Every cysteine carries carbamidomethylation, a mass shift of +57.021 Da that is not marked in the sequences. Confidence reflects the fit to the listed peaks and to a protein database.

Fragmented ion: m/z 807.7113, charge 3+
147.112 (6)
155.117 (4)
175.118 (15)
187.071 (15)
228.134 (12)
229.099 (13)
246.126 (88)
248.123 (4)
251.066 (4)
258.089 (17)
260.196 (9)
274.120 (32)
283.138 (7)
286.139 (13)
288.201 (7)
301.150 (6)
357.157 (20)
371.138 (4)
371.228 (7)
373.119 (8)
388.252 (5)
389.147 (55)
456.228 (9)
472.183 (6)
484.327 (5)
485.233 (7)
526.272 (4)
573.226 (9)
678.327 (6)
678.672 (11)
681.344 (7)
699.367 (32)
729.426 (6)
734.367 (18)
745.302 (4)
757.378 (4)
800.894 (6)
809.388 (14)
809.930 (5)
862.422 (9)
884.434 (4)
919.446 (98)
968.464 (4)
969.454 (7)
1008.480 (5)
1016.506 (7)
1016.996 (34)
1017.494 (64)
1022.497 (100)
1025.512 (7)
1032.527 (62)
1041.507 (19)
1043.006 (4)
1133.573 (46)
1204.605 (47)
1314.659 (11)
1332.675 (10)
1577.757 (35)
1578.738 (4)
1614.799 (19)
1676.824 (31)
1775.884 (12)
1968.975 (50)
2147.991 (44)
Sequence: CLDPCVVSEENM[Oxidation]NKNNIQLK
Conf.: almost certain
Other candidates: none close
Modifications: oxidation on M12 | Precursor mass error: -0.6 ppm | Share of listed intensity explained: 45% | Protein: Complement factor H-related protein 5 (CFHR5, Q9BXR6) | Residues: 503-522 | Species: Homo sapiens | Order not fixed by the main ion series: C1-L2, S8-E9, E10-K14, N15-I17
What each peak is:
147.112 (6) <y1>
155.117 (4) <unassigned>
175.118 (15) <unassigned>
187.071 (15) <unassigned>
228.134 (12) <unassigned>
229.099 (13) <unassigned>
246.126 (88) <a2>
248.123 (4) <unassigned>
251.066 (4) <unassigned>
258.089 (17) <unassigned>
260.196 (9) <y2>
274.120 (32) <b2>
283.138 (7) <unassigned>
286.139 (13) <unassigned>
288.201 (7) <unassigned>
301.150 (6) <unassigned>
357.157 (20) <internal-PCV>
371.138 (4) <b3-H2O>
371.228 (7) <y3-NH3>
373.119 (8) <internal-DPC>
388.252 (5) <y3>
389.147 (55) <b3>
456.228 (9) <internal-PCVV>
472.183 (6) <internal-DPCV>
484.327 (5) <unassigned>
485.233 (7) <unassigned>
526.272 (4) <unassigned>
573.226 (9) <unassigned>
678.327 (6) <y17(3+)>
678.672 (11) <unassigned>
681.344 (7) <y11(2+)>
699.367 (32) <unassigned>
729.426 (6) <y6>
734.367 (18) <unassigned>
745.302 (4) <b6>
757.378 (4) <unassigned>
800.894 (6) <unassigned>
809.388 (14) <unassigned>
809.930 (5) <unassigned>
862.422 (9) <unassigned>
884.434 (4) <unassigned>
919.446 (98) <unassigned>
968.464 (4) <y16(2+)>
969.454 (7) <unassigned>
1008.480 (5) <y17-NH3(2+)>
1016.506 (7) <unassigned>
1016.996 (34) <y17(2+)>
1017.494 (64) <y17(2+) iso1>
1022.497 (100) <unassigned>
1025.512 (7) <unassigned>
1032.527 (62) <unassigned>
1041.507 (19) <unassigned>
1043.006 (4) <unassigned>
1133.573 (46) <unassigned>
1204.605 (47) <unassigned>
1314.659 (11) <unassigned>
1332.675 (10) <unassigned>
1577.757 (35) <y13>
1578.738 (4) <unassigned>
1614.799 (19) <unassigned>
1676.824 (31) <y14>
1775.884 (12) <y15>
1968.975 (50) <y17-CH4SO>
2147.991 (44) <y18>

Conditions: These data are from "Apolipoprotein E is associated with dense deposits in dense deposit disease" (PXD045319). Taxon: Homo sapiens. The protein sample was treated with trypsin for digestion.